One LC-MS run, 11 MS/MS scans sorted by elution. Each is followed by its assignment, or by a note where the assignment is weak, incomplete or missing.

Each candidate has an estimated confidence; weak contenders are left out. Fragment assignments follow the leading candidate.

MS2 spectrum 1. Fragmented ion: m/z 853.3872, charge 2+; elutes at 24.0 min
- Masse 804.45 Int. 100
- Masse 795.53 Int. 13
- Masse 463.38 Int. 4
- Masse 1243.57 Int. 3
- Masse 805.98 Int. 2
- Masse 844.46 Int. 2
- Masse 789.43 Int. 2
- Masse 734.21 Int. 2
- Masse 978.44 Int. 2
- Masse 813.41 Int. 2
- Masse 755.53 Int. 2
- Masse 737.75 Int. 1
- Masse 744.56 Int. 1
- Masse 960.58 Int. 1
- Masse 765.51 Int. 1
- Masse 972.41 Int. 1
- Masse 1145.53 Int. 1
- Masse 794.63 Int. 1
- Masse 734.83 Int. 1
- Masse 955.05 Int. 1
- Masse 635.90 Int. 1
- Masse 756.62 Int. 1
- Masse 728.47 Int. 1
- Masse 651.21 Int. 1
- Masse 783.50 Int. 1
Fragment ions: 463.38 y2+, 1243.57 b8+, 1145.53 b8-H3PO4+, 804.45 p-H3PO4++
Likeliest peptide: [TMT6plex]-ES[Phospho]SDEDRDSK[TMT6plex] - 50%; [TMT6plex]-ESS[Phospho]DEDRDSK[TMT6plex] - 40%

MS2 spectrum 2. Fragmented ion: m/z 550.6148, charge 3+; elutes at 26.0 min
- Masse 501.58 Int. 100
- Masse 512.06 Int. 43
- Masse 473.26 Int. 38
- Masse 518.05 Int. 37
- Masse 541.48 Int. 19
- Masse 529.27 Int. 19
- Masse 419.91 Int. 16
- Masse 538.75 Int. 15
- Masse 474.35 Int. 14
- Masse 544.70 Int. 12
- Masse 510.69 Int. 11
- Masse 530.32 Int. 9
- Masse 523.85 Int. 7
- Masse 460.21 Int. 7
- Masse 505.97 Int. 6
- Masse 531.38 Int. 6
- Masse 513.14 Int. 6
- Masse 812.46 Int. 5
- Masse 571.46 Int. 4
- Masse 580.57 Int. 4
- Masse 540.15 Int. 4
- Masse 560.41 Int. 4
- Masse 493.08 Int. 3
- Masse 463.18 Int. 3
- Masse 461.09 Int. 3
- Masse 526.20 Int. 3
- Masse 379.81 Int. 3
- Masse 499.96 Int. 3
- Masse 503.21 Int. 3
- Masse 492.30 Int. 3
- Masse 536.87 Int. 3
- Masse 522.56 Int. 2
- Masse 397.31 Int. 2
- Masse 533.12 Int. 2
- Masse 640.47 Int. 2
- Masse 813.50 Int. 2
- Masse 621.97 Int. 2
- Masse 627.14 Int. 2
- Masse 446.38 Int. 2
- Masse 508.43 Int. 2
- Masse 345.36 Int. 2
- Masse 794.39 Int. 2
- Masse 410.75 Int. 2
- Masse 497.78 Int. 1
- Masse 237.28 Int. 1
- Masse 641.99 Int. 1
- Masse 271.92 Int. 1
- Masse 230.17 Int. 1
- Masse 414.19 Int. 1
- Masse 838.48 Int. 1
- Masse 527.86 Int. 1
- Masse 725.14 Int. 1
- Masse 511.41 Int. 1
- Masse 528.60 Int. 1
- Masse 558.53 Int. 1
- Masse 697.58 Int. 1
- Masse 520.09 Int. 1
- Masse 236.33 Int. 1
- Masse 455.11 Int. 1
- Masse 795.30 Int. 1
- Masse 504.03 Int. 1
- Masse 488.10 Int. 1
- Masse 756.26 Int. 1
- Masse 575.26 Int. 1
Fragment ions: 473.26 y2+, 640.47 y3+, 419.91 y5++, 463.18 y6++, 541.48 b3+, 812.46 b6+, 505.97 b8++, 518.05 p-H3PO4+++, 544.70 p-H2O+++, 474.35 y2+ 13C, 813.50 b6+ 13C
Likeliest peptide: [TMT6plex]-HSSPSSPTS[Phospho]PK[TMT6plex] - 95%

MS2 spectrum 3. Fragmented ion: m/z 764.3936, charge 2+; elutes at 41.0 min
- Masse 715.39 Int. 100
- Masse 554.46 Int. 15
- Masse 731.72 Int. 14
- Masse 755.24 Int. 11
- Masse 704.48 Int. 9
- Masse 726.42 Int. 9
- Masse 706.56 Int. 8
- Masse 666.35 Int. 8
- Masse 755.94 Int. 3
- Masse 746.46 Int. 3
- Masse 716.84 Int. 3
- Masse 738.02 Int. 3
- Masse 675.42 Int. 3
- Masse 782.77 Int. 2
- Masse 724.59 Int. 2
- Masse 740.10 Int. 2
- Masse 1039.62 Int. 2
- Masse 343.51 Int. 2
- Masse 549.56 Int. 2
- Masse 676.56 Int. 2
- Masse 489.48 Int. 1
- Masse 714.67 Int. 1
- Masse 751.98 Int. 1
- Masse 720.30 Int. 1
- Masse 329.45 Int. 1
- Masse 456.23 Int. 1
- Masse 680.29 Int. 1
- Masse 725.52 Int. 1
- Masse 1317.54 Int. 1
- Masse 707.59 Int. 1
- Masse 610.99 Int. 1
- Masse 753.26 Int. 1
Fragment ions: 704.48 y5+, 726.42 b6-H3PO4+, 715.39 p-H3PO4++, 755.24 p-H2O++
Likeliest peptide: [TMT6plex]-TASPAS[Phospho]PSGSK[TMT6plex] - 55%

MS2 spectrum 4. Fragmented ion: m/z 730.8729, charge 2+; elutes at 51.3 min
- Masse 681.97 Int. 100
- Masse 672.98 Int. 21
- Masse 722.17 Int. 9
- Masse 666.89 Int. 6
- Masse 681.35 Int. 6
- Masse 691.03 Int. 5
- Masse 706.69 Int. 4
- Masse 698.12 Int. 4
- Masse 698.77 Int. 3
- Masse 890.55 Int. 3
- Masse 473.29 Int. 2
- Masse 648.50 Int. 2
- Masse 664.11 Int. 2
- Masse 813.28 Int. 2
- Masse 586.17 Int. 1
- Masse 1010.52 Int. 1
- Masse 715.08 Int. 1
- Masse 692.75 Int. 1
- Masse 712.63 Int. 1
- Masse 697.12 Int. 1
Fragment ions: 648.50 y4+, 890.55 y6+, 473.29 b3-H3PO4+, 681.97 p-H3PO4++, 722.17 p-H2O++
Likeliest peptide: [TMT6plex]-S[Phospho]SSLESQGK[TMT6plex] - 30%; [TMT6plex]-SSS[Phospho]LESQGK[TMT6plex] - 30%; [TMT6plex]-SS[Phospho]SLESQGK[TMT6plex] - 25%

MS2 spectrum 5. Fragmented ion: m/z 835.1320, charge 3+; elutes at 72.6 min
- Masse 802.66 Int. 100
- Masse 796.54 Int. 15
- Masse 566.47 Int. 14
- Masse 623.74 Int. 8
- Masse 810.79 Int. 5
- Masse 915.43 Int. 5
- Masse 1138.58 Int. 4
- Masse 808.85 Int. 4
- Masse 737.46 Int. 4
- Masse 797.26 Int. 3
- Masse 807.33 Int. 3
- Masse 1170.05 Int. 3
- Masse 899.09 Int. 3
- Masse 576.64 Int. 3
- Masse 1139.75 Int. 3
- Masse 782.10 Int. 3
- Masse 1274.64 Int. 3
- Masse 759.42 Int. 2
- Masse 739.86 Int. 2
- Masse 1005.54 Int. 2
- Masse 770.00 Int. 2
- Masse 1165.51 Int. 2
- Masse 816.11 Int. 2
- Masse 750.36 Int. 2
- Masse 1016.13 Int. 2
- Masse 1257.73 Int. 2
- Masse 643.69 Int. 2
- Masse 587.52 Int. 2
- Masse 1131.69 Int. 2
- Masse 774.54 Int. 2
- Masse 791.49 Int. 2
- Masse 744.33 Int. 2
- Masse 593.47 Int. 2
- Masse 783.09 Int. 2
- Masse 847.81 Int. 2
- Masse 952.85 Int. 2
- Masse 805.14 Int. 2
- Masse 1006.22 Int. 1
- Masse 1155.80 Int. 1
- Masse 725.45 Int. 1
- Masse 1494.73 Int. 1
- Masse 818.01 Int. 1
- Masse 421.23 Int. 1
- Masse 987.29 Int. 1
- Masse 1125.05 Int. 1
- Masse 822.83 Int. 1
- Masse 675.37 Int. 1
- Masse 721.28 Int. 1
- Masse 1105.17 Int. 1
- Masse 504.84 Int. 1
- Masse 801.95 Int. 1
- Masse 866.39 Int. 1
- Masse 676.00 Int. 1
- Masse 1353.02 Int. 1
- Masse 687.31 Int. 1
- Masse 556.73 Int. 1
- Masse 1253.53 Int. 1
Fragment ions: 576.64 y3+, 566.47 y6++, 623.74 y7++, 808.85 y10++, 759.42 y10-H3PO4++, 1274.64 b8-H3PO4+, 802.66 p-H3PO4+++
Likeliest peptide: [TMT6plex]-K[TMT6plex]GEDS[Phospho]SDDK[TMT6plex]VVVTK[TMT6plex] - 60%; [TMT6plex]-K[TMT6plex]GEDSS[Phospho]DDK[TMT6plex]VVVTK[TMT6plex] - 35%

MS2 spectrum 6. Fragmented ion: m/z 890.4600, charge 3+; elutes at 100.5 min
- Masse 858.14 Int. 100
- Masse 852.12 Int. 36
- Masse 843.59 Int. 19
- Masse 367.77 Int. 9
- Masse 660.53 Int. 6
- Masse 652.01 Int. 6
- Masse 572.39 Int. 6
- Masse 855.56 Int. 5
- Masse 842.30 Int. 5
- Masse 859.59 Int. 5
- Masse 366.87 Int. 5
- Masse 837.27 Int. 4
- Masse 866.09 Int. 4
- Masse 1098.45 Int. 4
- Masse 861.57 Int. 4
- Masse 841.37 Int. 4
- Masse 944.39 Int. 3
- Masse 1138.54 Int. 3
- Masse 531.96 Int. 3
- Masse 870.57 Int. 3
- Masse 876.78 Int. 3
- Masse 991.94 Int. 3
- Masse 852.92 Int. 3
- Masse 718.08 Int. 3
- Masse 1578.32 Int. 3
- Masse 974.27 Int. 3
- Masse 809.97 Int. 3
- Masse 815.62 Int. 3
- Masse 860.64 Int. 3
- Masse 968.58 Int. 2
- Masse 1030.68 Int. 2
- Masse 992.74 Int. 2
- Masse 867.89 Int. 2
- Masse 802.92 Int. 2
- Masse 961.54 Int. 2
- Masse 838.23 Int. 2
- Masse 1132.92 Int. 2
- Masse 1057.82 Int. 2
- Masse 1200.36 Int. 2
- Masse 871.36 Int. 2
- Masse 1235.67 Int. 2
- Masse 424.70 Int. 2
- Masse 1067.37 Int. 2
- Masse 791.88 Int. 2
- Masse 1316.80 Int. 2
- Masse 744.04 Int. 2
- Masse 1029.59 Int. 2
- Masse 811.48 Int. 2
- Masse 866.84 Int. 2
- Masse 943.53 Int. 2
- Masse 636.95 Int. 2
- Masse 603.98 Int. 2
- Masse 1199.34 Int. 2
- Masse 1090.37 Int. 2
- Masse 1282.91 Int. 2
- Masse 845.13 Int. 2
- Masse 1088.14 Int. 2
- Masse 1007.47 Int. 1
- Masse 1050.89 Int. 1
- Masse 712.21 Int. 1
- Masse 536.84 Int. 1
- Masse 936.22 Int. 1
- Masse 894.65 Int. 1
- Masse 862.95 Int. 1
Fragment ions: 531.96 y5++, 660.53 y7++, 718.08 y8++, 852.12 y10++, 572.39 b4+, 802.92 y10-H3PO4++, 859.59 y11-H3PO4++, 1138.54 b17-H2O++, 858.14 p-H3PO4+++
Likeliest peptide: [TMT6plex]-GGIDNPAITS[Phospho]DQEVDDK[TMT6plex]K[TMT6plex] - 60%; [TMT6plex]-GGIDNPAIT[Phospho]SDQEVDDK[TMT6plex]K[TMT6plex] - 35%

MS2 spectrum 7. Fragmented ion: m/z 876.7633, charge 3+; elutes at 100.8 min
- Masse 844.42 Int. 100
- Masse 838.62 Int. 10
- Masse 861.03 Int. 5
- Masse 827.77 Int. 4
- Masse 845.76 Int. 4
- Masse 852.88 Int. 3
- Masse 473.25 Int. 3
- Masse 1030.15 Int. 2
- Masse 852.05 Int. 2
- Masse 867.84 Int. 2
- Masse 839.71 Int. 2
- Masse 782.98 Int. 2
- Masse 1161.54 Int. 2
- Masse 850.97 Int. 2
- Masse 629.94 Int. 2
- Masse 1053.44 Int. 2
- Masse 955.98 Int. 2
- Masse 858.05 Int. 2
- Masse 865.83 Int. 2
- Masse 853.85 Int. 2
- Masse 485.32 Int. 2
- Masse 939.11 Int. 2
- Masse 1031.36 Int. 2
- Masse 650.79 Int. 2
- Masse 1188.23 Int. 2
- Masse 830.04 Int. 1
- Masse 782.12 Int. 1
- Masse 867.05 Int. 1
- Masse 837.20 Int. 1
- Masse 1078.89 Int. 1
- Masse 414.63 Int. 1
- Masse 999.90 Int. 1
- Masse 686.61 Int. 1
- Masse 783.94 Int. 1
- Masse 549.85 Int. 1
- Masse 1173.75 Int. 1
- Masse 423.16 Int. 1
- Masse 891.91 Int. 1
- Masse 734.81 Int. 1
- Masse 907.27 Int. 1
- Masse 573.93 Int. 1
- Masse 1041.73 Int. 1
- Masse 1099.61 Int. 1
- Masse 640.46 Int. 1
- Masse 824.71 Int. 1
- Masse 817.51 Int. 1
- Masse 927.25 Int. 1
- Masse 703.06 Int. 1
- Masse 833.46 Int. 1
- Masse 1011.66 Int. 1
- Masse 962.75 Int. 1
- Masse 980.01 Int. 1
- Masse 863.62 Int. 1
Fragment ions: 473.25 y2+, 844.42 p-H3PO4+++
Likeliest peptide: [TMT6plex]-EAEAQAAMEANSEGS[Phospho]LTRPK[TMT6plex] - 50%; [TMT6plex]-EAEAQAAMEANSEGSLT[Phospho]RPK[TMT6plex] - 35%

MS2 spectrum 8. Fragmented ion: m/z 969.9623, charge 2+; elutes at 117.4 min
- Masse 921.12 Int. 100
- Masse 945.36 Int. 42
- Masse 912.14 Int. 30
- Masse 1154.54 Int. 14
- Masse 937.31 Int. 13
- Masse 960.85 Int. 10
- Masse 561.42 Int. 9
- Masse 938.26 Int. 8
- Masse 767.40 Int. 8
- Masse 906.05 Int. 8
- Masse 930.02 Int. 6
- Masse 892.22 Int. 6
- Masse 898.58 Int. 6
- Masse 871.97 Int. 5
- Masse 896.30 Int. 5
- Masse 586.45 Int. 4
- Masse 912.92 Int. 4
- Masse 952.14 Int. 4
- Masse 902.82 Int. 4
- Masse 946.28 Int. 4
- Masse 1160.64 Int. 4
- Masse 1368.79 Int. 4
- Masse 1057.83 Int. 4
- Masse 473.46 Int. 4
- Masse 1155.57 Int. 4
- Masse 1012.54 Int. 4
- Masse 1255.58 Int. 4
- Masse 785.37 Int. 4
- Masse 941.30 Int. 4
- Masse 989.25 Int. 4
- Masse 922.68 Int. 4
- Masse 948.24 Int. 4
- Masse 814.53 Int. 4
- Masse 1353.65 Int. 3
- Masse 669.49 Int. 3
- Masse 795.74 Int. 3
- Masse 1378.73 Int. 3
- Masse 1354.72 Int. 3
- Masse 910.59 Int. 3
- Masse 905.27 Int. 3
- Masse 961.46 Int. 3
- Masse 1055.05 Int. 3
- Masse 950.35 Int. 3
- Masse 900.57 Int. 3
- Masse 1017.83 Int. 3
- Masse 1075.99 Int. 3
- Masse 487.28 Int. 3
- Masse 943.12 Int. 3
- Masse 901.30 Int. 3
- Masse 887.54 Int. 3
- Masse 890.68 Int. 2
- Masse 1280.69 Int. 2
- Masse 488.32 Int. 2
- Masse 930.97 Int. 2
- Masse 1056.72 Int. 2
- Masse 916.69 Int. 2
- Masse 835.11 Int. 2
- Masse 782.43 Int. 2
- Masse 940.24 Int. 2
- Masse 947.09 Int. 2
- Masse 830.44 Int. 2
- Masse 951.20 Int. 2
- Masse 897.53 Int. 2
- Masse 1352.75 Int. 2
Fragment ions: 561.42 y5+, 830.44 y8+, 887.54 y9+, 1154.54 y12+, 1255.58 y13+, 1368.79 y14+, 785.37 b5+, 1378.73 b12+, 473.46 b3-H3PO4+, 586.45 b4-H3PO4+, 767.40 b5-H2O+, 1280.69 b12-H3PO4+, 921.12 p-H3PO4++, 960.85 p-H2O++, 1155.57 y12+ 13C
Likeliest peptide: [TMT6plex]-SSS[Phospho]LTPGLGGPDSMAPR - 40%; [TMT6plex]-S[Phospho]SSLTPGLGGPDSMAPR - 30%; [TMT6plex]-SS[Phospho]SLTPGLGGPDSMAPR - 20%

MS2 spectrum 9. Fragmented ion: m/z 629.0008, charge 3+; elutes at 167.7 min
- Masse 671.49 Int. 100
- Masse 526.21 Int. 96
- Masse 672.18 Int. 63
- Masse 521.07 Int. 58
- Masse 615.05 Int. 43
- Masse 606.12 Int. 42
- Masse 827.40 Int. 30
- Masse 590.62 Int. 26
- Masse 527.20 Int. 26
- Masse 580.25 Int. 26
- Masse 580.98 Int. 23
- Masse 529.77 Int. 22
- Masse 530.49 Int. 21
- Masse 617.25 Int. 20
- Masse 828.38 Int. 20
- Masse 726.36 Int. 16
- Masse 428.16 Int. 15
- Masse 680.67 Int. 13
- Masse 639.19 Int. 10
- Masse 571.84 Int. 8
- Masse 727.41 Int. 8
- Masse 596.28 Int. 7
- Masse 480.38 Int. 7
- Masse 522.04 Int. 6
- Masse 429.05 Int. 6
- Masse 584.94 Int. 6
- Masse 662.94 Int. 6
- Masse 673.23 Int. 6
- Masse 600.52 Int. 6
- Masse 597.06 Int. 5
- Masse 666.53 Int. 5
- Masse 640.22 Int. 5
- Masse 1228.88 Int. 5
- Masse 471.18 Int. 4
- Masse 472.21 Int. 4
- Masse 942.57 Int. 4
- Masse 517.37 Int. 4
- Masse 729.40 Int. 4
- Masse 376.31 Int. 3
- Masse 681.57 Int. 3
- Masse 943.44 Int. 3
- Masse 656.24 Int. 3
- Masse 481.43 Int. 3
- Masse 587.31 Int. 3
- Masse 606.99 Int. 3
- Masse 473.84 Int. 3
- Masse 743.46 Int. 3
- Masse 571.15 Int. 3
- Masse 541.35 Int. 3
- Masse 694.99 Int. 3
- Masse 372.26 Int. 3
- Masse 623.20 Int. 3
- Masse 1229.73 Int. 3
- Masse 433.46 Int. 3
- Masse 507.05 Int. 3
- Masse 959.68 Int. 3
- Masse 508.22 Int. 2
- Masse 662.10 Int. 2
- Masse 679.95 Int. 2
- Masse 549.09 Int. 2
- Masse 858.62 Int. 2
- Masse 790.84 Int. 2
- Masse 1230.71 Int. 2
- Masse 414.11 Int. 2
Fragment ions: 526.21 y4+, 639.19 y5+, 726.36 y6+, 827.40 y7+, 571.84 y10++, 517.37 b3+, 743.46 b5+, 858.62 b6+, 959.68 b7+, 480.38 b7++, 529.77 b8++, 580.25 b9++, 680.67 b11++, 428.16 y4-H3PO4+, 541.35 y5-H3PO4+, 729.40 y7-H3PO4+, 521.07 b8-H2O++, 615.05 b10-H2O++, 671.49 b11-H2O++, 376.31 a2+, 527.20 y4+ 13C, 640.22 y5+ 13C, 727.41 y6+ 13C, 828.38 y7+ 13C
Likeliest peptide: [TMT6plex]-SSLLLDTVTSIPSS[Phospho]R - 60%; [TMT6plex]-SSLLLDTVTSIPS[Phospho]SR - 35%

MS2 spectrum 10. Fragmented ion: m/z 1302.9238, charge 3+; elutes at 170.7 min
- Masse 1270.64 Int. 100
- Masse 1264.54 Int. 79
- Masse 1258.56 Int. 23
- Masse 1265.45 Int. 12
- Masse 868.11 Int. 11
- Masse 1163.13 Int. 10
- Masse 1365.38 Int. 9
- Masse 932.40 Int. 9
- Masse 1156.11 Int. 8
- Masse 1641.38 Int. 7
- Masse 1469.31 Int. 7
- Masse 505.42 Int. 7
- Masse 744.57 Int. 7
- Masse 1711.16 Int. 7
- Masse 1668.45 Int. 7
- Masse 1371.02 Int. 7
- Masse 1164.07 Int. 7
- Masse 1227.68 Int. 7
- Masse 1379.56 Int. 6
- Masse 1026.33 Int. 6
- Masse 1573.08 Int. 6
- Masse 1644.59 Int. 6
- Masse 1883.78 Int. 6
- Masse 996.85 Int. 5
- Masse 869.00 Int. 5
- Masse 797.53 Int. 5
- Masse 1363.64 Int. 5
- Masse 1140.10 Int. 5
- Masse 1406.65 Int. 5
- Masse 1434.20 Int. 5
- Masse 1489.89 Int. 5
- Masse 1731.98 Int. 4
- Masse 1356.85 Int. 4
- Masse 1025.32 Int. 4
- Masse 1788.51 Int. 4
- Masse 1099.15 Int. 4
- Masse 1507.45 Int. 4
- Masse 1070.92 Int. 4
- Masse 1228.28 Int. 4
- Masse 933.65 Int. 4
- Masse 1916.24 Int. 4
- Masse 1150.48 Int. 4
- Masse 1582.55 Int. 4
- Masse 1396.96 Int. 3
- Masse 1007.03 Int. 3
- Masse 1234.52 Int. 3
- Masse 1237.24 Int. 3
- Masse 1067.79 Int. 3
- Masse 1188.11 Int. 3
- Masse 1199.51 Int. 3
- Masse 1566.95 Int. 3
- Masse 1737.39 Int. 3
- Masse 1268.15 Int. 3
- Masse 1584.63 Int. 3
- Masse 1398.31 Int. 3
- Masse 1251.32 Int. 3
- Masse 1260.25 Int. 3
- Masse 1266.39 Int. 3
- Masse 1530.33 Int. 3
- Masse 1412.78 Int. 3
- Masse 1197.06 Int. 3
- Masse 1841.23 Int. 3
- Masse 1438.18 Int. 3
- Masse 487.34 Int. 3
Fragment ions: 505.42 y2+, 797.53 y4+, 1199.51 y8+, 868.11 b11++, 932.40 b12++, 1163.13 b17++, 1227.68 b18++, 487.34 y2-H2O+, 1270.64 p-H3PO4+++
Likeliest peptide: [TMT6plex]-QGVDDIEK[TMT6plex]FEDEGAGFEESS[Phospho]ETGDYEEK[TMT6plex] - 40%; [TMT6plex]-QGVDDIEK[TMT6plex]FEDEGAGFEES[Phospho]SETGDYEEK[TMT6plex] - 25%; [TMT6plex]-QGVDDIEK[TMT6plex]FEDEGAGFEESSET[Phospho]GDYEEK[TMT6plex] - 20%

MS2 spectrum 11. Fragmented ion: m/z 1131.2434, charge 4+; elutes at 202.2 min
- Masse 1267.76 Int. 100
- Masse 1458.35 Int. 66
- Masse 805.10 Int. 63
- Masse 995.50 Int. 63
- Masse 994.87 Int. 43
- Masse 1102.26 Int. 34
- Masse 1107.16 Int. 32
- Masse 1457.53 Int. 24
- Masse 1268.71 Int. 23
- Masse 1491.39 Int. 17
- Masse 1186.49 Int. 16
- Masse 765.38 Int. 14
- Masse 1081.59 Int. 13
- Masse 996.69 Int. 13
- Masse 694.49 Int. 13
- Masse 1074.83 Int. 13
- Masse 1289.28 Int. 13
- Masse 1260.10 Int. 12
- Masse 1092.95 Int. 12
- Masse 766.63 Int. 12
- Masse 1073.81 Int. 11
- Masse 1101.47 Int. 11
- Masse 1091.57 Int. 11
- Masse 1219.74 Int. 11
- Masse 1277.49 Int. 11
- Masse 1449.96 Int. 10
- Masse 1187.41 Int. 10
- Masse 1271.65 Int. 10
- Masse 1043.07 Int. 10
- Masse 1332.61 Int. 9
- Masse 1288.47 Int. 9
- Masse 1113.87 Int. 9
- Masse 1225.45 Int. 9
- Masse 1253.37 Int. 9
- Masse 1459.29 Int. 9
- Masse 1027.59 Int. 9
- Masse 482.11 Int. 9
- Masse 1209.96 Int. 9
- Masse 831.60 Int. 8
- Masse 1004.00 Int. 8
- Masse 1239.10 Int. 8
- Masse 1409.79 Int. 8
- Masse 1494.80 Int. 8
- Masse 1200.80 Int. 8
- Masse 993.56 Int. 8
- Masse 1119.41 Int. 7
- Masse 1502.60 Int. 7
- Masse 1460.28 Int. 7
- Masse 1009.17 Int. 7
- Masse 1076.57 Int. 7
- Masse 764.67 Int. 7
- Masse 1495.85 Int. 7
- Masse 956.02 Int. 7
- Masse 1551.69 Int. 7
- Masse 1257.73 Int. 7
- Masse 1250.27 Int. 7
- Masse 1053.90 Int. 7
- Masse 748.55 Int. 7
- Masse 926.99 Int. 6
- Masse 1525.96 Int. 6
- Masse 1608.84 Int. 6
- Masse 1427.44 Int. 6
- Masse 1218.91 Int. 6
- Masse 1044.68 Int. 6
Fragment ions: 482.11 y4+, 694.49 y6+, 765.38 y7+, 993.56 y9+, 1608.84 y15+, 805.10 y15++, 994.87 y19++, 1101.47 y21++, 1186.49 y23++, 1260.10 y24++, 1288.47 y25++, 1332.61 y26++, 926.99 y27+++, 956.02 y28+++, 831.60 b5+, 1267.76 b21++, 1218.91 b21-H3PO4++, 1457.53 b25++ or b26-H3PO4++, 1107.16 p-H3PO4++++
Likeliest peptide: [TMT6plex]-ATGWWS[Phospho]SDDNLDSDSGFLGGRPPGEPGGPFC[Carbamidomethyl]LDAPDGSYR - 30%; [TMT6plex]-ATGWWSS[Phospho]DDNLDSDSGFLGGRPPGEPGGPFC[Carbamidomethyl]LDAPDGSYR - 25%; [TMT6plex]-ATGWWSSDDNLDS[Phospho]DSGFLGGRPPGEPGGPFC[Carbamidomethyl]LDAPDGSYR - 15%; [TMT6plex]-ATGWWSSDDNLDSDS[Phospho]GFLGGRPPGEPGGPFC[Carbamidomethyl]LDAPDGSYR - 15%

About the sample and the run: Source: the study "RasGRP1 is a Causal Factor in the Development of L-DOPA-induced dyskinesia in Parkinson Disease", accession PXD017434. This one is from Mus musculus. Sample conditions: material: striatum; treatment: L-DOPA; extract: phosphopeptide enrichment (Fe-NTA). enzyme=trypsin. Spectra were recorded on Orbitrap Fusion using CID fragmentation. Fragment m/z values are accurate only to about 0.5.